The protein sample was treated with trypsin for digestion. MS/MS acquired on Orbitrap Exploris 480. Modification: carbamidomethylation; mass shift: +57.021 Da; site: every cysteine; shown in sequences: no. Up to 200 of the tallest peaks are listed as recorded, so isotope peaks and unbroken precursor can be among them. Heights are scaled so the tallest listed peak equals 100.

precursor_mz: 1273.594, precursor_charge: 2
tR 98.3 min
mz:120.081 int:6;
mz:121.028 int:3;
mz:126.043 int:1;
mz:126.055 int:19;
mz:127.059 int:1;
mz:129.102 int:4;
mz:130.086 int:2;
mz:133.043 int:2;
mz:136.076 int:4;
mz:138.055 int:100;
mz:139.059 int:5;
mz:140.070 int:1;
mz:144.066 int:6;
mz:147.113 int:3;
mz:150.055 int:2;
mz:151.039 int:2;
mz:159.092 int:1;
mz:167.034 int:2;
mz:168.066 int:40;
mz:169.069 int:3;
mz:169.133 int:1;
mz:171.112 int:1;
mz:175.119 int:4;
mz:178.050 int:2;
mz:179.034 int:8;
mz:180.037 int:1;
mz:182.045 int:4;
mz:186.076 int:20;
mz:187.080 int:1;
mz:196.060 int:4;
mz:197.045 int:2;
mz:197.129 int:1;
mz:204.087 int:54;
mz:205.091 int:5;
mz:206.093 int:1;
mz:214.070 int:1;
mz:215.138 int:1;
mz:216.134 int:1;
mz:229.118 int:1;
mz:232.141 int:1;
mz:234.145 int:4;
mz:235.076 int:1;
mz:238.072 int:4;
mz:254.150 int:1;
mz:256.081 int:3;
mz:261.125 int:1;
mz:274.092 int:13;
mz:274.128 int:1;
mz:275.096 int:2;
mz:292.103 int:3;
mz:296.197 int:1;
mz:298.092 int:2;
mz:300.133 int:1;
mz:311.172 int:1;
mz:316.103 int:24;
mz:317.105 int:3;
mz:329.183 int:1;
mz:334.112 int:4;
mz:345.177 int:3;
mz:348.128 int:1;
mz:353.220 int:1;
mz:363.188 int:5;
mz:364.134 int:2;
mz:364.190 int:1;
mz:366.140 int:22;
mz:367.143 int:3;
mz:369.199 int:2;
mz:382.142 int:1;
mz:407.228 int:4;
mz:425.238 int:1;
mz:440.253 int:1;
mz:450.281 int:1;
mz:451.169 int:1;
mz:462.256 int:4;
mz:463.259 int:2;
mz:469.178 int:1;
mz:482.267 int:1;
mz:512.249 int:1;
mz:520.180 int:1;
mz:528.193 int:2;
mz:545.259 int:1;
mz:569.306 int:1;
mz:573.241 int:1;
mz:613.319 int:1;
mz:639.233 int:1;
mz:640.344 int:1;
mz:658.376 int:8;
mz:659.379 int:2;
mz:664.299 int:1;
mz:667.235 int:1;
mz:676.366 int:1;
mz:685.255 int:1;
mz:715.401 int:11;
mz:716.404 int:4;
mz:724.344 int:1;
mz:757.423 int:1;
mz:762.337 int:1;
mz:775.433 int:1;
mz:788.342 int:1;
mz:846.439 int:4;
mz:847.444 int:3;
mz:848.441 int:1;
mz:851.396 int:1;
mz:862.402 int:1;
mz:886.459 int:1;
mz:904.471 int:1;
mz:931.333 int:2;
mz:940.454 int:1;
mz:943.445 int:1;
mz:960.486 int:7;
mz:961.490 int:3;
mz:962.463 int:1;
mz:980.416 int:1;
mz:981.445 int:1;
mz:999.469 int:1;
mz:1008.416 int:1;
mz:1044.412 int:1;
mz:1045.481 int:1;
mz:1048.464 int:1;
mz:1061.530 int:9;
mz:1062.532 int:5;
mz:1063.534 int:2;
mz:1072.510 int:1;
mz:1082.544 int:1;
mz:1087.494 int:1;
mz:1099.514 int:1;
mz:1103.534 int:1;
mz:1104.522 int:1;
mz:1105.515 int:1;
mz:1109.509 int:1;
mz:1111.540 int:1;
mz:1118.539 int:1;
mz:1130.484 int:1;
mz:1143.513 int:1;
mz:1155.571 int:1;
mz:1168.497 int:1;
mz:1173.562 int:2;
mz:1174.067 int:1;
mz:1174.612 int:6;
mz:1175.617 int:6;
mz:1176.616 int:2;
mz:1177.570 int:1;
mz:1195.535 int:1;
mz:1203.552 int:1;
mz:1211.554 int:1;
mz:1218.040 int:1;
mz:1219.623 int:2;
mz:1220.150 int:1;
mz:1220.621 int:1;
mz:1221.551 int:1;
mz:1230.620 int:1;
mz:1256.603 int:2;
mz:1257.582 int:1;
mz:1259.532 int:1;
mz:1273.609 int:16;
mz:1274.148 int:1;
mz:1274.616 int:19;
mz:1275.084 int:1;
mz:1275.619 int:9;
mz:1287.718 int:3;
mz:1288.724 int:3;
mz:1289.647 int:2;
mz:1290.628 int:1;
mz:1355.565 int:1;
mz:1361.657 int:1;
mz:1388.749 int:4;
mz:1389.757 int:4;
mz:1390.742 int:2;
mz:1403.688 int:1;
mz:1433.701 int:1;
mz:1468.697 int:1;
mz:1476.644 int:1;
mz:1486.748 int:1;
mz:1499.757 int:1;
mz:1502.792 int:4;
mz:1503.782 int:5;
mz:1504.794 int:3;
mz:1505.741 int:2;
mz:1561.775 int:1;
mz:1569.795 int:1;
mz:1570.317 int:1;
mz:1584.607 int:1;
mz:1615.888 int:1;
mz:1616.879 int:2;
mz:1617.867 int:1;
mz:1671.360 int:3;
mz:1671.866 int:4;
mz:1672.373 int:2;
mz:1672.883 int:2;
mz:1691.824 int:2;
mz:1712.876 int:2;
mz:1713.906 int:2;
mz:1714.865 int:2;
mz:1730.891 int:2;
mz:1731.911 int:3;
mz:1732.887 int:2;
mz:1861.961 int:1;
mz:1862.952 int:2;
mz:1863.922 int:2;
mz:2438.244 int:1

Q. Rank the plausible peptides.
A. FSM(ox)SSEMDLNTLLTNMGPVVESK - 99%

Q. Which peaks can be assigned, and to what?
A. 120.081 imm F, 129.102 y1-H2O, 130.086 y1-NH3, 147.113 y1, 216.134 y2-H2O, 234.145 y2, 345.177 y3-H2O, 363.188 y3, 364.134 b3-H2O, 364.190 y3 13C, 382.142 b3, 451.169 b4-H2O, 462.256 y4, 463.259 y4 13C, 469.178 b4, 658.376 y6, 659.379 y6 13C, 667.235 b6-H2O, 685.255 b6, 715.401 y7, 716.404 y7 13C, 846.439 y8, 847.444 y8 13C, 848.441 y8 13C2, 931.333 b8, 943.445 y9-NH3, 960.486 y9, 961.490 y9 13C, 1044.412 b9, 1061.530 y10, 1062.532 y10 13C, 1063.534 y10 13C2, 1174.612 y11, 1175.617 y11 13C, 1176.616 y11 13C2, 1287.718 y12, 1288.724 y12 13C, 1355.565 b12-NH3, 1388.749 y13, 1389.757 y13 13C, 1502.792 y14, 1615.888 y15, 1616.879 y15 13C, 1712.876 y16-H2O, 1713.906 y16-NH3, 1730.891 y16, 1861.961 y17, 1862.952 y17 13C

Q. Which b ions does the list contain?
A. b3, b4, b6, b8 and b9.